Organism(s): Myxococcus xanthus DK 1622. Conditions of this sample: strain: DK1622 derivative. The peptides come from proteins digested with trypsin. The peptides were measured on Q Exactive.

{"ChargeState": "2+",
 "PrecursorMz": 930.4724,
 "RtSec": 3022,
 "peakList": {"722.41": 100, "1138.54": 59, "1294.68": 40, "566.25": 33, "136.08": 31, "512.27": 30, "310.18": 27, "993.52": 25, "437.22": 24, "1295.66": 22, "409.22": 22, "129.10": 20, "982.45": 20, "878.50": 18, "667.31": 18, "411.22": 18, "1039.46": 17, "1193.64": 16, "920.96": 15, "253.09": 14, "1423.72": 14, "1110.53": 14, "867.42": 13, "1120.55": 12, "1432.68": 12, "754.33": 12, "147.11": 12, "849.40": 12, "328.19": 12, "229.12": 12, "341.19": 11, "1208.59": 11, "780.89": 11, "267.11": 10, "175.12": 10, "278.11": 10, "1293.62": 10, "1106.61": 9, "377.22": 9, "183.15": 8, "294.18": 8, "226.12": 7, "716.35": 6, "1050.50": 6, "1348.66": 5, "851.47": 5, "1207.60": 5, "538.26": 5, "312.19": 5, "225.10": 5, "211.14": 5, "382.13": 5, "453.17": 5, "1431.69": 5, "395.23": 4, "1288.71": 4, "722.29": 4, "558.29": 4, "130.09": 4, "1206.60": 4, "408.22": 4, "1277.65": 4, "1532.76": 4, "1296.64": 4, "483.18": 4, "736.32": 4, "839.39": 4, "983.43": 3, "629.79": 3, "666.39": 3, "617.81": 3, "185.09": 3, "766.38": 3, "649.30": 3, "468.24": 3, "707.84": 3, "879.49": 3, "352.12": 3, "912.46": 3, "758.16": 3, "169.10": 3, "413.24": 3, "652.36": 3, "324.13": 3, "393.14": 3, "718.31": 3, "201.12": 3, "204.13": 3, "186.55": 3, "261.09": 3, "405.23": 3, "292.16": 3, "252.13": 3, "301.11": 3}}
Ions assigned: [(147.11, "y(1) +K"), (310.18, "y(2) +Y"), (411.22, "y(3) +T"), (512.27, "y(4) +T"), (722.41, "y(6) +PI"), (878.50, "y(8) +GV"), (993.52, "y(9) +D"), (1106.61, "y(10) +I"), (1193.64, "y(11) +S"), (1294.68, "y(12) +T"), (1423.72, "y(13) +E"), (780.89, "y(14)++ +H"), (437.22, "b(4)"), (566.25, "b(5) +E"), (667.31, "b(6) +T"), (754.33, "b(7) +S"), (867.42, "b(8) +I"), (982.45, "b(9) +D"), (1039.46, "b(10) +G"), (1138.54, "b(11) +V"), (1348.66, "b(13) +PI"), (129.10, "y(1)-H2O"), (130.09, "y(1)-NH3"), (292.16, "y(2)-H2O"), (1277.65, "y(12)-NH3"), (649.30, "b(6)-H2O"), (736.32, "b(7)-H2O"), (849.40, "b(8)-H2O"), (1431.69, "b(14)-H2O"), (716.35, "b(14)-H2O++"), (1532.76, "b(15)-H2O"), (409.22, "a(4)"), (538.26, "a(5)"), (1110.53, "a(11)"), (183.15, "internal PI-CO"), (201.12, "internal SI"), (211.14, "internal PI"), (225.10, "internal DH-CO"), (229.12, "internal ID"), (253.09, "internal DH"), (267.11, "internal HE"), (294.18, "internal PIT-H2O"), (312.19, "internal PIT"), (324.13, "internal ADH"), (382.13, "internal DHE"), (453.17, "internal ADHE"), (483.18, "internal DHET"), (136.08, "immonium Y")]
Top hit: IADHETSIDGVPITTYK
Certainty: 99%
Modified residues: none
Chemical formula: C82H130N20O29
Mass error: -0.5 ppm
Explained intensity: 74%
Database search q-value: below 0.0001
Species: Myxococcus xanthus
Measured neutral mass: 1858.930 Da
Order not shown by the fragments: I1-D3, P12-I13